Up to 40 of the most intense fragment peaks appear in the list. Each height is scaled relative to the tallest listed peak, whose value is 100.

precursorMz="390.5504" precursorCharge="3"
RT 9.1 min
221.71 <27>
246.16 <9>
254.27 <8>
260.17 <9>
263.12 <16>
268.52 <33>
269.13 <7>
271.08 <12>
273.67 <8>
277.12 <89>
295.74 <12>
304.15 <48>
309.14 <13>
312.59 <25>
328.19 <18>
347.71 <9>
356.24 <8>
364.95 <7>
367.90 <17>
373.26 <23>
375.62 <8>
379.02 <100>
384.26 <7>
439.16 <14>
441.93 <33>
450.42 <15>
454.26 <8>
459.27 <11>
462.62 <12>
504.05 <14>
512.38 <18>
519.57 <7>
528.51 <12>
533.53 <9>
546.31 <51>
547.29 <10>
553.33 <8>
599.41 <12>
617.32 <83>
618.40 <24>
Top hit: NRGPQASNVVK (confidence 0.99)
Mods: none
Molecular formula: C48H84N18O16
Precursor error: -1.6 ppm
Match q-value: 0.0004
Taxon: Bacillus subtilis
Observed mass: 1168.629 Da
Order taken from the database: N8-V9
Marked peaks:
246.16 y2
459.27 y4
546.31 y5
273.67 y5^2+
617.32 y6
309.14 y6^2+
373.26 y7^2+
450.42 y9^2+
528.51 y10^2+
271.08 b2
328.19 b3
553.33 b5
277.12 b5^2+
312.59 b6^2+
356.24 b7^2+
462.62 b9^2+
512.38 b10^2+
547.29 y5 M+1
618.40 y6 M+1

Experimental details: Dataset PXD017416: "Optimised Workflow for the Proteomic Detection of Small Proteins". In terms of species, the sample is from Bacillus subtilis subsp. subtilis str. 168. Protein digestion was performed with trypsin. For these spectra the fragmentation method was CID. Fragment m/z values are accurate only to about 0.5.